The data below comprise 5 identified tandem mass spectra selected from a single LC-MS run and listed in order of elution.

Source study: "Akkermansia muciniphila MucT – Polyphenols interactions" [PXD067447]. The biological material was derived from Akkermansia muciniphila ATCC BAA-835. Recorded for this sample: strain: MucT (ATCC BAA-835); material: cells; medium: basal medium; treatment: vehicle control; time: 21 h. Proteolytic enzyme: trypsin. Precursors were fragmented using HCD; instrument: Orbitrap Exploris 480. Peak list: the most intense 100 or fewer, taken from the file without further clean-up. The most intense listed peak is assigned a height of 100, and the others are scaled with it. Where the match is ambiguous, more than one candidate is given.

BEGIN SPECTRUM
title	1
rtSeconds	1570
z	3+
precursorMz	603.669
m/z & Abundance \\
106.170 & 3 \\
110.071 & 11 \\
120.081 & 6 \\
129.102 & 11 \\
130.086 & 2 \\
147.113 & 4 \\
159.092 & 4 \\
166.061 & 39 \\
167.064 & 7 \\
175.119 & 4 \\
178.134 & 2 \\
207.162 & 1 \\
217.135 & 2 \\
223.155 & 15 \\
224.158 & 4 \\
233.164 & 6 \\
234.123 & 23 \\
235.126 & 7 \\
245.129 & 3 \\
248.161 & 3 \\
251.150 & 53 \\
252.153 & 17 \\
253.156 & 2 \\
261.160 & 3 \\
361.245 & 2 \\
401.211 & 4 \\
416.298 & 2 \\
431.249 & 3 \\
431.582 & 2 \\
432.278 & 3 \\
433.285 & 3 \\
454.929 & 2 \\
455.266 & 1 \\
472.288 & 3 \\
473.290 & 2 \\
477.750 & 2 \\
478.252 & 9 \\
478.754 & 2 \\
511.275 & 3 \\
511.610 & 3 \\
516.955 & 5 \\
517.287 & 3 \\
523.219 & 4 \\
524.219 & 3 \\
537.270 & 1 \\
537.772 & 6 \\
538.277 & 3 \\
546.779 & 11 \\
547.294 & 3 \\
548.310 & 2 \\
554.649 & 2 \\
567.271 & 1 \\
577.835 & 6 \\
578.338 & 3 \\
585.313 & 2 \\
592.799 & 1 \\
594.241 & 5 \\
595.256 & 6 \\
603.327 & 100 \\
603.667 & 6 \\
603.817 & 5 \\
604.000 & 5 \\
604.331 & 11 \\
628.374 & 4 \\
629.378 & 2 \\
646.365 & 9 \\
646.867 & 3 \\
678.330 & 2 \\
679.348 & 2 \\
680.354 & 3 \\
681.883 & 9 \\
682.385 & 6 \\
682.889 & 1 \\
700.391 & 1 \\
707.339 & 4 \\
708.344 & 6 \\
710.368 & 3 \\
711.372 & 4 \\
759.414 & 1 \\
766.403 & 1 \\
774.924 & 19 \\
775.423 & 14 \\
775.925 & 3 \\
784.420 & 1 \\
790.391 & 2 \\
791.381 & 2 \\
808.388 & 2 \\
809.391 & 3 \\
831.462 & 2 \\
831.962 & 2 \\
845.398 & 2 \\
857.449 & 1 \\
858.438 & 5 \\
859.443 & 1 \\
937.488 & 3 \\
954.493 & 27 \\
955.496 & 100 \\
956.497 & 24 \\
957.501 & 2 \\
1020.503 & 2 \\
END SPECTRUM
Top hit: FLWAHGAERLPDLKR - very strong, 99%
Calculated monoisotopic mass: 1807.9846 Da
Cleavages seen: 8 of 14
What each peak is: H immonium 110.07 | F immonium 120.08 | W immonium 159.09 | y1 175.12 | a2 233.16 | b2 261.16 | y3 416.30 | y13³⁺ 516.96 | y13³⁺+i 517.29 | y14³⁺ 554.65 | y10²⁺ 577.84 | y10²⁺+i 578.34 | precursor³⁺ 603.67 | precursor³⁺+i 604.00 | precursor³⁺+2i 604.33 | y5 628.37 | y5+i 629.38 | y11²⁺ 646.37 | y11²⁺+i 646.87 | y12²⁺ 681.88 | y12²⁺+i 682.39 | y12²⁺+2i 682.89 | y13-NH3²⁺ 766.40 | y13²⁺ 774.92 | y13²⁺+i 775.42 | y13²⁺+2i 775.93 | y14²⁺ 831.46 | y14²⁺+i 831.96
Probably mixed in: IHPFYDALTK (2+, m/z 602.82): y1 147.11 | y2 248.16 | b2 251.15 | y3 361.25 | y4 432.28 | y6 710.37 | y8 954.49

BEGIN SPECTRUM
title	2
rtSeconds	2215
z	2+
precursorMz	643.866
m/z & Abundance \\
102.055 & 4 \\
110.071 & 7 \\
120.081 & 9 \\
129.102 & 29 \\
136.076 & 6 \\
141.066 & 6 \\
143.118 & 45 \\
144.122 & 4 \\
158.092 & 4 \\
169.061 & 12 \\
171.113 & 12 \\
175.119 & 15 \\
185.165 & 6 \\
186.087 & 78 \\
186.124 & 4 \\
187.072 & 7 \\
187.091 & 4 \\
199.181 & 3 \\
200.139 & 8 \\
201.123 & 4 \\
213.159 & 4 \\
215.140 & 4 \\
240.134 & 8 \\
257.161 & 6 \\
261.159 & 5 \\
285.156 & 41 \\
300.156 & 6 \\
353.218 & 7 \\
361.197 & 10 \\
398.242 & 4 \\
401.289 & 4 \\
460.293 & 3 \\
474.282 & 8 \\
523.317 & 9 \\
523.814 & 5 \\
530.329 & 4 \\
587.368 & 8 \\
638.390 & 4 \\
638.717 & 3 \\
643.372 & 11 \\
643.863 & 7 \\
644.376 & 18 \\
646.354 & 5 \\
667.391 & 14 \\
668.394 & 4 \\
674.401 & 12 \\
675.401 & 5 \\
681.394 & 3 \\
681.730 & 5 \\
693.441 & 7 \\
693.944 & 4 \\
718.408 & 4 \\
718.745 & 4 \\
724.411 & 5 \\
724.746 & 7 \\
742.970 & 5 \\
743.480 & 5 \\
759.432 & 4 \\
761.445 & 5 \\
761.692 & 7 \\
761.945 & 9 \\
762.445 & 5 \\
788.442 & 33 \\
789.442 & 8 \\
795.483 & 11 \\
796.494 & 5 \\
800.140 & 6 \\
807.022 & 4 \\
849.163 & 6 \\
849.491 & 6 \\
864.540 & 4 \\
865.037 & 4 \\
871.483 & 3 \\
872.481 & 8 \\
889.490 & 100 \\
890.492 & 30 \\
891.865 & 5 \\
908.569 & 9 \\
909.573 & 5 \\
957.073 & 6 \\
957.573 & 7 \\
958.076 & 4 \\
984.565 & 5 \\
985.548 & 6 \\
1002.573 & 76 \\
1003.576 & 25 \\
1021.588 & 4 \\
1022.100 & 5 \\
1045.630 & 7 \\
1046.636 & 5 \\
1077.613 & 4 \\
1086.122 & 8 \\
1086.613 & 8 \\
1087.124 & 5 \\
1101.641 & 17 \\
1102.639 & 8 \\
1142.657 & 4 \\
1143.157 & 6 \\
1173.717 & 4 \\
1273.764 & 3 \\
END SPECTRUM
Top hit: ANVLTNSLLWR - very strong, 99%
Calculated monoisotopic mass: 1285.7143 Da
Cleavages seen: 9 of 10
What each peak is: a2 158.09 | b2-NH3 169.06 | y1 175.12 | internal VL-CO 185.17 | b2 186.09 | b2+i 187.09 | internal SL 201.12 | internal VL 213.16 | internal LT 215.14 | a3 257.16 | b3 285.16 | y2 361.20 | b4 398.24 | y3 474.28 | y4 587.37 | precursor²⁺ 643.86 | y5 674.40 | y5+i 675.40 | y6 788.44 | y6+i 789.44 | y7-H2O 871.48 | y7 889.49 | y7+i 890.49 | y8-H2O 984.57 | y8-NH3 985.55 | y8 1002.57 | y8+i 1003.58 | y9 1101.64 | y9+i 1102.64

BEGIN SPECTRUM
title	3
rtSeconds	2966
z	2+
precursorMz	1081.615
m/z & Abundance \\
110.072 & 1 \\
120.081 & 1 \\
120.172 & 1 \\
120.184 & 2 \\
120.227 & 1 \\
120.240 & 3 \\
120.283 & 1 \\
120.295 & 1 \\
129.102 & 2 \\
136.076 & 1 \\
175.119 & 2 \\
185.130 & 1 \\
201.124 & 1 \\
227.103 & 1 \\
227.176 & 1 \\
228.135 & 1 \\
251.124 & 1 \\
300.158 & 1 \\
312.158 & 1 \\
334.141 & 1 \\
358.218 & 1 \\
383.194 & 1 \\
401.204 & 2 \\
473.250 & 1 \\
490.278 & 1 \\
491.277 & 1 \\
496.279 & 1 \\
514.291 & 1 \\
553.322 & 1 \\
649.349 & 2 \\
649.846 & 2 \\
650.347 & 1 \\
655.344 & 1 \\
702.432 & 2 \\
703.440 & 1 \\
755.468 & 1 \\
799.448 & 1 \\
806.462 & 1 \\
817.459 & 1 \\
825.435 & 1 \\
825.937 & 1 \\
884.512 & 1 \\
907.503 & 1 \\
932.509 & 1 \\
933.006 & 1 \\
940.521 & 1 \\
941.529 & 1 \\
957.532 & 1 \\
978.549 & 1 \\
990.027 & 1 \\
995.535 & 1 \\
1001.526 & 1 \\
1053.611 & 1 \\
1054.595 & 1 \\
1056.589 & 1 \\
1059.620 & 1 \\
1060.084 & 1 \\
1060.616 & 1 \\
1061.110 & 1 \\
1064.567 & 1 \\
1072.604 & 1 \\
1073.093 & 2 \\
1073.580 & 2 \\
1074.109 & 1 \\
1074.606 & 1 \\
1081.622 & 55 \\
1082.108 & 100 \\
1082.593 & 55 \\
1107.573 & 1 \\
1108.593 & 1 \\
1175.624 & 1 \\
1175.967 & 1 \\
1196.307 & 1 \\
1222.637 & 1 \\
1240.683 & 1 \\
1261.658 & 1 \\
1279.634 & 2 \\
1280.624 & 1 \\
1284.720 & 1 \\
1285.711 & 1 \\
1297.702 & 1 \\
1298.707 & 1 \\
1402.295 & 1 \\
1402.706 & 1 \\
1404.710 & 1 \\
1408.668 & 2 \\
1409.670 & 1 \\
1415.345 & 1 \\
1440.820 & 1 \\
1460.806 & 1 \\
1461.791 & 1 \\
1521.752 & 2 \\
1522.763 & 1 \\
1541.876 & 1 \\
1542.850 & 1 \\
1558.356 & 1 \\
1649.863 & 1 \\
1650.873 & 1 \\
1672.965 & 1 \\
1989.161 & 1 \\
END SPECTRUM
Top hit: LLMFVTGVTNIRDVLPFAR - strong, 90%
Calculated monoisotopic mass: 2161.2082 Da
Cleavages seen: 6 of 18
What each peak is: F immonium 120.08 | y1 175.12 | b2 227.18 | b3 358.22 | y4-NH3 473.25 | y4 490.28 | y4+i 491.28 | y6 702.43 | y6+i 703.44 | y7-H2O 799.45 | y7 817.46 | precursor-H2O²⁺ 1072.60 | precursor-NH3²⁺ 1073.09 | precursor²⁺ 1081.62 | y11-NH3 1284.72 | y13-NH3 1440.82 | b13 1460.81 | b14-H2O 1541.88 | b14-NH3 1542.85 | b15 1672.97
Probably mixed in: AIDTLKLEGDEATGAQIVYR (2+, m/z 1082.07): b2 185.13 | b3 300.16 | b4 401.20 | b5 514.29 | b7 755.47 | b8 884.51 | y8 907.50 | b9 941.53 | y12 1279.63 | y13 1408.67 | y14 1521.75 | y15 1649.86

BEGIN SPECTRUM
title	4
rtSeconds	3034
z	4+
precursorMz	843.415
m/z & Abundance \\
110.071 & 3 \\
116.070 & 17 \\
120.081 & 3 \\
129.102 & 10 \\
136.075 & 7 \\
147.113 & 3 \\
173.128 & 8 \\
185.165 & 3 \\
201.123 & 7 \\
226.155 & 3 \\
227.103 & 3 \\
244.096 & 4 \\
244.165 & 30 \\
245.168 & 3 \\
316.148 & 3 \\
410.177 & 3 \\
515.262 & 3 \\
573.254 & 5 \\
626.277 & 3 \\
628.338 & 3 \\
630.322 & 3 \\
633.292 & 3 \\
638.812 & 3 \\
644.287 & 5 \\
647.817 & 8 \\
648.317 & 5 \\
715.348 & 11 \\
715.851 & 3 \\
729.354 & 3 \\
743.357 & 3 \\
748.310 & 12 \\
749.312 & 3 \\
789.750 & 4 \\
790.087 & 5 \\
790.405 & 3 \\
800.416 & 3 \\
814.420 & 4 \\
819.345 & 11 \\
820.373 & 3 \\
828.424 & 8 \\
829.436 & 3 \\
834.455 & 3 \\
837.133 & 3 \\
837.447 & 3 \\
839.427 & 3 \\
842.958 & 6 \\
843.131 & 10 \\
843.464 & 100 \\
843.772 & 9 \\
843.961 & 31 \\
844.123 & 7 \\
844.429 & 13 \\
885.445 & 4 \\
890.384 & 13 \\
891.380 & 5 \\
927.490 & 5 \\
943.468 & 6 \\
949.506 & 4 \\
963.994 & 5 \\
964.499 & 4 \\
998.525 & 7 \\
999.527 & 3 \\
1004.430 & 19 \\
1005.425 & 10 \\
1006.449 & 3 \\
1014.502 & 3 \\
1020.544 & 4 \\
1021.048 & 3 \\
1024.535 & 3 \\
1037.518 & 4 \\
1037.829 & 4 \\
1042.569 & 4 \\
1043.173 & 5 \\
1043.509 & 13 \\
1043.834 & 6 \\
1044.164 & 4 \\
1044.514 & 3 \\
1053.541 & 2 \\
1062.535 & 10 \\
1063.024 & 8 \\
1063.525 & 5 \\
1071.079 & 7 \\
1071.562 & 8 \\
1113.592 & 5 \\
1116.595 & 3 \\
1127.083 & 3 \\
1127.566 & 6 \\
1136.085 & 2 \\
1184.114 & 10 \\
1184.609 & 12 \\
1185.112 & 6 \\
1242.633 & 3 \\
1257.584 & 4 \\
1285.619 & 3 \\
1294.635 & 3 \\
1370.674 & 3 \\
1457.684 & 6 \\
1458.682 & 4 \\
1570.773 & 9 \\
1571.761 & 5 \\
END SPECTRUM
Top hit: RCEMLDAANPETIDLVSKVFDEYMLKDPK - very strong, 99%
Calculated monoisotopic mass: 3369.6295 Da
Cleavages seen: 13 of 28
What each peak is: F immonium 120.08 | y1-H2O 129.10 | Y immonium 136.08 | y1 147.11 | y2-H2O 226.16 | y2 244.17 | y2+i 245.17 | b7²⁺ 410.18 | b5 633.29 | b6 748.31 | b6+i 749.31 | y20³⁺ 789.75 | y20³⁺+i 790.09 | y13²⁺ 800.42 | b7 819.35 | b8 890.38 | b8+i 891.38 | y16²⁺ 963.99 | y16²⁺+i 964.50 | b9 1004.43 | b9+i 1005.43 | y17²⁺ 1020.54 | y17²⁺+i 1021.05 | y27³⁺ 1037.83 | b27³⁺ 1043.17 | b19²⁺ 1043.51 | y18-NH3²⁺ 1062.54 | y18²⁺ 1071.08 | y20²⁺ 1184.11 | y20²⁺+i 1184.61 | y20²⁺+2i 1185.11 | y10 1285.62
Probably mixed in: SLDQEAVEALTHYLP (2+, m/z 843.42): y1 116.07 | b2 201.12 | b5 573.25 | y5 630.32 | b6 644.29 | b7 743.36 | y10 1113.59 | y11 1242.63 | b12 1294.64 | b14 1570.77

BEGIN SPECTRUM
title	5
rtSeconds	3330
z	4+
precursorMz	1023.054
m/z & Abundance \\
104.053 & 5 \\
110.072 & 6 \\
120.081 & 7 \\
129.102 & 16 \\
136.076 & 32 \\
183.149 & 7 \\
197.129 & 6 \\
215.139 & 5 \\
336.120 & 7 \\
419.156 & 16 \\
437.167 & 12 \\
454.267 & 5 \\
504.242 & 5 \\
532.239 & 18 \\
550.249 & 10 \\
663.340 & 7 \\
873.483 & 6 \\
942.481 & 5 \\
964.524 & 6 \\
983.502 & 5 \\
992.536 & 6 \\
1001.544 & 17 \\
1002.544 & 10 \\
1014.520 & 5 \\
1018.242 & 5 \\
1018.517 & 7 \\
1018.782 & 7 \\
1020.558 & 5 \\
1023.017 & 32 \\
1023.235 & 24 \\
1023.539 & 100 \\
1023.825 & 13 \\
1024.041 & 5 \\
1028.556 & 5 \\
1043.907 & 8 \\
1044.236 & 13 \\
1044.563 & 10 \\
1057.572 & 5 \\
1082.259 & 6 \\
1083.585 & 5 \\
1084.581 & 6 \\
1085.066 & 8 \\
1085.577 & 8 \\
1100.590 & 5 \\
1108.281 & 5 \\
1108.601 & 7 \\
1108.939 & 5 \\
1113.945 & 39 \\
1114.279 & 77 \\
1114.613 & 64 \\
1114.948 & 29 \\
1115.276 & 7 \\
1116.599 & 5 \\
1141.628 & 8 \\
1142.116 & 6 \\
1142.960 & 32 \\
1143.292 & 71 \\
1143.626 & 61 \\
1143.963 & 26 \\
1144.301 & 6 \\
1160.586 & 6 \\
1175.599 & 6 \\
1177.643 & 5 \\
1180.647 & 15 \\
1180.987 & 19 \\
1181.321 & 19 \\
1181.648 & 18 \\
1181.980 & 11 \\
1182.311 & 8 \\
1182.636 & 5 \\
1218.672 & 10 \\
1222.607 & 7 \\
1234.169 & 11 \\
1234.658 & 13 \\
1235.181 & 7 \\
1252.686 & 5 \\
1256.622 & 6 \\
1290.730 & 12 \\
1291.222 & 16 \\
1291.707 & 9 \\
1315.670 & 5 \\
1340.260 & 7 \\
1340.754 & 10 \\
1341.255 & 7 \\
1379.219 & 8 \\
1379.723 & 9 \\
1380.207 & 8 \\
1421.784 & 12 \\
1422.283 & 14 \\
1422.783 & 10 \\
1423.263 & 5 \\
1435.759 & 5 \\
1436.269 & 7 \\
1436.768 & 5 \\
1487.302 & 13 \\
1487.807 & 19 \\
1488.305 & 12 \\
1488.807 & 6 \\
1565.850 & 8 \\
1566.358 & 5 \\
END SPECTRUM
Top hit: DGYTLLSPLGVMYVLNALGGKHGIGRVDIVENRFVGMK - strong, 90%
Calculated monoisotopic mass: 4088.1703 Da
Cleavages seen: 12 of 37
What each peak is: M immonium 104.05 | H immonium 110.07 | F immonium 120.08 | y1-H2O 129.10 | Y immonium 136.08 | internal TL-H2O 197.13 | internal TL 215.14 | b3 336.12 | b4-H2O 419.16 | b4 437.17 | b5-H2O 532.24 | b5 550.25 | b6 663.34 | b9-H2O 942.48 | precursor-NH3⁴⁺ 1018.78 | y29³⁺ 1043.91 | y29³⁺+i 1044.24 | y29³⁺+2i 1044.56 | y31³⁺ 1113.95 | y31³⁺+i 1114.28 | y31³⁺+2i 1114.61 | y31³⁺+3i 1114.95 | b11 1116.60 | y21²⁺ 1141.63 | y32³⁺ 1142.96 | y32³⁺+i 1143.29 | y32³⁺+2i 1143.63 | y32³⁺+3i 1143.96 | y33³⁺ 1180.65 | y33³⁺+i 1180.99 | y33³⁺+2i 1181.32 | y33³⁺+3i 1181.65 | y23²⁺ 1234.17 | y24²⁺ 1290.73 | y24²⁺+i 1291.22 | y25²⁺ 1340.26 | y25²⁺+i 1340.75 | y25²⁺+2i 1341.26 | y26²⁺ 1421.78 | y26²⁺+i 1422.28 | y26²⁺+2i 1422.78 | y27²⁺ 1487.30 | y27²⁺+i 1487.81 | y27²⁺+2i 1488.31 | y27²⁺+3i 1488.81